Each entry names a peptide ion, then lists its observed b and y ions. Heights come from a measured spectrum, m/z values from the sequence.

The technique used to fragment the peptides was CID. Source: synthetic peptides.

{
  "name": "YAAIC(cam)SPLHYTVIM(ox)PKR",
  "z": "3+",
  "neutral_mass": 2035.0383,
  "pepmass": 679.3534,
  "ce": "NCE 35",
  "MZ": [235.108,274.155,303.214,306.145,330.697,380.231,400.267,419.229,507.247,512.286,547.302,579.260,588.779,637.358,639.303,660.386,666.292,685.884,688.837,729.400,745.379,759.455,763.344,809.416,818.897,860.502,865.958,867.423,876.428,901.476,931.471,936.995,1013.487,1023.566,1160.625,1176.551,1273.708,1277.598,1370.761,1376.667,1489.751,1636.786],
  "ab": [10.46,1.07,0.56,13.23,0.83,0.61,3.22,3.78,0.85,1.59,3.61,3.41,2.29,7.17,2.20,7.95,2.48,2.90,0.57,28.98,0.74,2.57,1.66,100.00,1.75,3.58,44.63,2.35,1.06,83.89,2.75,12.52,1.28,2.30,0.65,0.20,1.40,0.05,0.22,0.37,0.15,0.34],
  "annotation": ["b2","y4++","y2","b3","y5++","y6++","y3","b4","b9++","y8++","y4","b5","b10++","y10++","b11++","y5","b6","y11++","b12++","y12++","b13++","y6","b7","y13++","b14++","y7","y14++","b15++","b8","y15++","b16++","y16++","b9","y8","y9","b10","y10","b11","y11","b12","b13","b14"]
}

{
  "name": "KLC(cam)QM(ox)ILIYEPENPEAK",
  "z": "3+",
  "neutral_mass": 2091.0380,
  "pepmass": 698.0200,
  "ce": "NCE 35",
  "MZ": [218.150,222.626,242.186,279.648,339.159,344.169,347.193,392.695,395.701,402.217,444.245,452.243,457.217,508.785,538.748,558.288,590.317,595.290,654.838,677.311,687.331,703.365,708.374,767.886,781.892,784.384,790.395,824.907,845.921,873.434,903.479,913.426,925.937,937.955,973.474,982.479,1016.563,1076.490,1179.626,1189.573,1302.658,1308.669,1415.742,1648.807],
  "ab": [0.88,0.06,0.63,0.09,0.48,0.09,0.12,20.62,1.00,1.17,6.09,7.08,2.63,20.96,7.28,3.04,27.54,5.01,84.47,6.79,2.40,0.46,0.05,2.25,0.12,100.00,4.07,7.60,0.22,0.66,10.71,14.21,0.32,2.99,8.80,0.52,24.05,13.24,2.83,2.47,0.21,7.71,0.05,0.04],
  "annotation": ["y2","y4++","b2","y5++","b5++","y6++","y3","y7++","b6++","b3","y4","b7++","y8++","b8++","y9++","y5","b9++","y10++","b10++","b5","y6","b11++","y12++","b12++","y13++","y7","b6","b13++","y14++","b14++","b7","y8","y15++","b15++","b16++","y16++","b8","y9","b9","y10","y11","b10","y12","b13"]
}

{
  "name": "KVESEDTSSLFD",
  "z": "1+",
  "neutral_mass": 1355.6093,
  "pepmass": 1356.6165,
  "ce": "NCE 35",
  "MZ": [394.197,444.245,481.229,568.261,573.288,669.309,688.315,784.336,789.362,876.395,913.379,963.427,1000.411,1076.511,1129.453,1223.579,1228.522],
  "ab": [0.07,0.65,0.36,0.61,5.08,1.20,24.66,0.42,8.40,14.26,0.51,14.60,2.20,74.85,1.24,100.00,1.23],
  "annotation": ["y3","b4","y4","y5","b5","y6","b6","y7","b7","b8","y8","b9","y9","b10","y10","b11","y11"]
}

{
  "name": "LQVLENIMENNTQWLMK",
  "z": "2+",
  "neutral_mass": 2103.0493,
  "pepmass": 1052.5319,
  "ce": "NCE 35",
  "MZ": [341.218,391.237,454.302,577.317,582.279,583.345,697.388,705.375,806.423,810.472,825.884,882.426,920.466,931.961,941.512,995.990,1034.509,1070.555,1163.551,1184.598,1294.592,1298.641,1399.689,1407.676,1521.719,1527.747,1650.761,1713.827,1763.845,1826.911,1862.914,1957.951],
  "ab": [4.85,15.17,5.64,39.09,3.93,12.22,7.09,14.93,16.52,33.62,3.01,5.03,21.84,13.29,15.30,4.87,98.44,13.06,46.19,7.03,100.00,5.93,10.61,19.13,38.13,25.27,11.27,17.09,10.97,9.42,4.53,9.25],
  "annotation": ["b3","y3","b4","y4","y9++","b5","b6","y5","y6","b7","y13++","y14++","y7","y15++","b8","y16++","y8","b9","y9","b10","y10","b11","b12","y11","y12","b13","y13","b14","y14","b15","y15","b16"]
}

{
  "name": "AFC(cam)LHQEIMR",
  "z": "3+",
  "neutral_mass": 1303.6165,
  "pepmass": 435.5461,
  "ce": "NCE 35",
  "MZ": [175.119,210.125,219.113,306.159,315.147,338.676,379.143,379.176,407.205,419.243,443.697,463.747,492.228,500.239,548.286,617.297,629.286,676.345,757.345,813.404,886.388,926.488,999.472],
  "ab": [2.31,0.35,59.72,6.75,2.09,5.68,32.86,32.86,49.32,9.97,2.11,100.00,3.00,2.05,6.84,46.56,4.84,9.97,0.18,3.70,0.70,0.26,0.07],
  "annotation": ["y1","y3++","b2","y2","b5++","y5++","b3","b6++","y6++","y3","b7++","y7++","b4","b8++","y4","y9++","b5","y5","b6","y6","b7","y7","b8"]
}

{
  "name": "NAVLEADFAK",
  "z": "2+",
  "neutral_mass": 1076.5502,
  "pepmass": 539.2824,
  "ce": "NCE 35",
  "MZ": [186.087,218.150,276.145,285.156,365.218,397.208,398.240,446.742,480.245,482.261,527.282,551.282,598.320,680.325,713.346,793.409,860.415,892.477,931.452,963.515],
  "ab": [7.20,0.57,0.05,43.24,2.21,1.18,10.20,3.52,4.60,1.52,5.01,8.53,2.33,25.68,1.64,100.00,0.77,36.38,2.21,0.46],
  "annotation": ["b2","y2","y5++","b3","y3","y7++","b4","y8++","y4","y9++","b5","y5","b6","y6","b7","y7","b8","y8","b9","y9"]
}

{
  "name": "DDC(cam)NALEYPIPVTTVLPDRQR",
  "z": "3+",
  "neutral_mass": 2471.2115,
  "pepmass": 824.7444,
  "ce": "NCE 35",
  "MZ": [230.143,287.656,303.178,336.183,391.092,392.725,442.259,459.279,492.783,505.135,543.307,574.306,576.172,592.841,641.367,671.358,689.256,697.909,746.436,784.442,883.511,892.489,949.031,981.362,984.549,984.559,1041.571,1078.415,1085.528,1085.606,1149.557,1184.675,1191.499,1281.727,1387.620,1394.811,1488.667,1491.864,1589.715,1688.784,1801.868],
  "ab": [0.17,0.08,0.95,1.11,1.72,1.24,0.76,2.46,0.76,1.50,1.08,1.64,15.77,0.88,13.34,2.48,12.34,1.83,57.86,1.91,9.74,100.00,89.01,7.52,18.05,18.05,13.87,2.97,0.49,0.49,0.45,0.86,1.57,0.92,0.13,0.04,0.08,0.04,0.12,0.08,0.21],
  "annotation": ["y3++","y4++","y2","y5++","b3","y6++","y7++","y3","y8++","b4","y9++","y4","b5","y10++","y11++","y5","b6","y12++","y13++","y6","y7","y15++","y16++","b8","y17++","y8","y18++","b9","b19++","y9","b20++","y10","b10","y11","b12","y12","b13","y13","b14","b15","b16"]
}

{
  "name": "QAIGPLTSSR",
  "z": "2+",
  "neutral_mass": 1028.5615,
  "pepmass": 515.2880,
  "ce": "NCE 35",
  "MZ": [175.119,200.103,262.151,282.161,313.187,330.687,349.183,359.198,370.208,415.740,450.231,451.259,467.261,563.315,580.345,660.367,681.393,717.389,768.425,830.473,855.457,901.510],
  "ab": [15.70,12.82,8.39,0.85,39.38,44.07,54.79,44.63,9.72,78.37,74.85,21.06,3.97,40.58,2.14,53.52,5.09,100.00,1.12,30.47,4.40,1.61],
  "annotation": ["y1","b2","y2","y5++","b3","y6++","y3","y7++","b4","y8++","y4","y9++","b5","y5","b6","y6","b7","y7","b8","y8","b9","y9"]
}

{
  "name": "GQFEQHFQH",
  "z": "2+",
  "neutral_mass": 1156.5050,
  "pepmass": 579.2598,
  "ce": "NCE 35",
  "MZ": [186.087,284.135,333.156,348.664,364.162,413.186,431.204,462.198,486.720,501.725,550.749,568.263,590.257,696.321,727.316,825.364,874.384,972.432,1002.443],
  "ab": [12.83,3.89,12.02,1.45,0.27,5.11,26.25,7.24,100.00,0.93,4.57,30.88,2.02,14.87,23.86,28.44,15.20,44.38,55.76],
  "annotation": ["b2","y2","b3","y5++","b6++","y6++","y3","b4","y7++","b8++","y8++","y4","b5","y5","b6","y6","b7","y7","b8"]
}

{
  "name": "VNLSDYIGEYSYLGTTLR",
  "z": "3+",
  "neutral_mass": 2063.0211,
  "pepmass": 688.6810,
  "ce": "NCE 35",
  "MZ": [195.129,214.119,274.164,288.203,327.203,330.706,389.251,412.237,414.235,490.298,529.262,537.285,547.320,630.317,660.404,692.325,768.391,805.409,823.467,825.904,862.430,869.420,910.499,925.962,982.984,991.473,1073.563,1154.536,1202.605,1241.568,1259.627,1404.632,1517.716,1850.917,1964.960],
  "ab": [0.16,10.11,3.41,6.33,16.14,2.24,9.52,3.46,4.66,10.10,95.36,4.93,57.67,16.30,100.00,2.78,6.49,38.77,12.81,6.63,7.71,23.38,12.51,26.07,2.80,24.24,3.59,9.92,2.71,10.59,0.50,21.81,0.31,0.20,0.21],
  "annotation": ["y3++","b2","y5++","y2","b3","y6++","y3","y7++","b4","y4","b5","y9++","y5","y11++","y6","b6","y13++","b7","y7","y14++","b8","y15++","y8","y16++","y17++","b9","y9","b10","y10","b11","y11","b12","b13","y16","y17"]
}

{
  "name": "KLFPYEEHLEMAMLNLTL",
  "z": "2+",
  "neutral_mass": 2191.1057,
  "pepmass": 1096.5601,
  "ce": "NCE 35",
  "MZ": [346.234,389.255,460.277,486.307,573.361,579.303,643.336,649.371,704.401,709.345,744.863,772.378,775.438,778.413,810.383,866.925,902.436,906.479,907.456,923.947,975.971,980.489,1031.013,1032.513,1035.521,1044.515,1148.605,1157.599,1285.664,1286.642,1414.707,1417.682,1488.719,1543.750,1619.760,1706.813,1732.844,1803.866,1846.887,1950.934,1959.971],
  "ab": [0.18,2.54,0.78,0.26,2.49,0.48,0.10,1.02,1.54,1.59,5.06,1.23,2.02,4.81,12.43,22.67,3.67,4.16,6.09,45.68,2.59,100.00,75.83,18.16,1.86,4.58,0.71,8.63,2.44,9.83,1.94,8.48,11.42,0.78,8.46,0.32,7.50,4.33,0.79,0.46,0.30],
  "annotation": ["y3","b3","y4","b4","y5","b9++","y11++","b5","y6","b11++","b12++","y13++","y7","b6","b13++","b14++","y15++","y8","b7","b15++","y16++","b16++","b17++","y17++","y9","b8","y10","b9","y11","b10","y12","b11","b12","y13","b13","y14","b14","y15","b15","y16","b16"]
}

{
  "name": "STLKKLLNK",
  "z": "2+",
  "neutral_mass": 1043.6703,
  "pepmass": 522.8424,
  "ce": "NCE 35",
  "MZ": [147.113,189.087,244.166,261.156,302.171,308.213,336.226,372.261,374.240,392.768,428.803,430.266,449.790,479.326,487.324,558.361,615.419,671.445,743.514,784.529,856.598,898.572,957.646],
  "ab": [0.60,13.70,15.59,30.30,3.07,0.73,0.78,9.58,24.78,4.05,88.82,10.00,23.07,18.63,87.26,16.67,100.00,28.76,59.57,56.54,27.03,38.01,0.23],
  "annotation": ["y1","b2","y4++","y2","b3","y5++","b6++","y6++","y3","b7++","y7++","b4","b8++","y8++","y4","b5","y5","b6","y6","b7","y7","b8","y8"]
}

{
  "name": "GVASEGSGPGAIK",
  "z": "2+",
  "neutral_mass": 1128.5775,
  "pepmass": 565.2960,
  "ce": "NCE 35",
  "MZ": [157.097,228.134,260.197,315.166,315.184,331.234,388.255,408.217,444.209,451.733,485.308,487.251,501.230,536.785,542.330,588.262,629.362,645.284,686.383,742.337,799.358,815.426,870.395,902.458,973.495,983.479],
  "ab": [0.03,9.12,19.04,8.13,8.13,4.42,1.05,5.27,22.62,8.34,16.87,60.64,5.63,1.01,39.43,9.56,19.67,6.73,100.00,0.34,3.52,28.74,23.58,36.52,22.36,21.41],
  "annotation": ["b2","b3","y2","b4","y7++","y3","y4","y9++","b5","y10++","y5","y11++","b6","y12++","y6","b7","y7","b8","y8","b9","b10","y9","b11","y10","y11","b12"]
}

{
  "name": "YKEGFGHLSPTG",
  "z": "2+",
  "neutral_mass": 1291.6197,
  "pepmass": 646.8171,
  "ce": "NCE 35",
  "MZ": [274.140,292.166,306.161,361.172,408.206,421.208,436.717,466.735,474.256,478.230,501.238,510.251,558.777,565.285,609.301,611.315,625.298,668.336,682.320,815.405,819.378,872.426,932.462,1001.469,1019.495,1116.547,1129.564],
  "ab": [59.62,25.73,0.14,25.93,0.34,20.02,0.83,0.98,3.58,3.35,3.07,8.35,18.21,15.05,49.24,12.40,18.95,19.08,6.99,7.88,22.68,29.64,61.91,73.29,100.00,0.35,0.95],
  "annotation": ["y3","b2","y6++","y4","y8++","b3","y9++","b8++","y5","b4","y10++","b9++","b10++","y11++","b11++","y6","b5","y7","b6","y8","b7","y9","b8","y10","b9","b10","y11"]
}